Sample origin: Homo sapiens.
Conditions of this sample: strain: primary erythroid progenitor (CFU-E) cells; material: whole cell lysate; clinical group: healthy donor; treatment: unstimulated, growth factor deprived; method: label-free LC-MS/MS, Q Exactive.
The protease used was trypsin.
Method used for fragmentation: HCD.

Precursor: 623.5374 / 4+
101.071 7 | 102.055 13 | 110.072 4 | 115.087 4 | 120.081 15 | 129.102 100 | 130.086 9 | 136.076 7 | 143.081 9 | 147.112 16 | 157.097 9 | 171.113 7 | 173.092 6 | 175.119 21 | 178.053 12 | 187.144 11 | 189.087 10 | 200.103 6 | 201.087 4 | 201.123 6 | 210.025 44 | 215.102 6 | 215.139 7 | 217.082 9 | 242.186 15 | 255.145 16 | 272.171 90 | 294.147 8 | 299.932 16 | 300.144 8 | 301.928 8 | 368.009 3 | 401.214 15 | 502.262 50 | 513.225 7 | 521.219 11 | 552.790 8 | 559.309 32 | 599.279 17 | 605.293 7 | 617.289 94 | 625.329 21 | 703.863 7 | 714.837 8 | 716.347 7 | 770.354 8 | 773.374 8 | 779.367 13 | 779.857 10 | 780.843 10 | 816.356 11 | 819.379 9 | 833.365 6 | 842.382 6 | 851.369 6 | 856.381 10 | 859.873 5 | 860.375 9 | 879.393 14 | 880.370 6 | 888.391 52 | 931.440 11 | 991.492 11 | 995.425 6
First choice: LKAEEM(+15.99)DTEDRPEASGVDTEPR [0.99]
PTMs: oxidation on M6 | Precursor error: +1.0 ppm | Explained intensity: 66% | Backbone bonds with an ion: 13 of 21 | Protein: EH domain-binding protein 1-like protein 1 (EHBP1L1, Q8N3D4) | Location: 376-397 | Protein's organism: Homo sapiens | Residues whose order the peaks leave open: L1-K2, A3-D7, D10-E13
Fragment matches: 102.055 = E immonium | 129.102 = internal GV-CO | 157.097 = internal GV | 173.092 = internal AE-CO | 175.119 = y1 | 189.087 = internal DT-CO | 201.087 = internal AE | 215.102 = internal VD | 217.082 = internal DT | 242.186 = b2 | 255.145 = y2-NH3 | 272.171 = y2 | 300.144 = y5-H2O++ | 401.214 = y3 | 502.262 = y4 | 599.279 = y5-H2O | 617.289 = y5 | 714.837 = y13++ | 716.347 = y6 | 770.354 = y14-H2O++ | 773.374 = y7 | 779.367 = y14++ | 780.843 = b13++ | 816.356 = b14++ | 833.365 = b7 | 851.369 = b15-NH3++ | 859.873 = b15++ | 860.375 = b15++ iso1 | 879.393 = b16-H2O++ | 888.391 = b16++ | 931.440 = y9 | 995.425 = b18++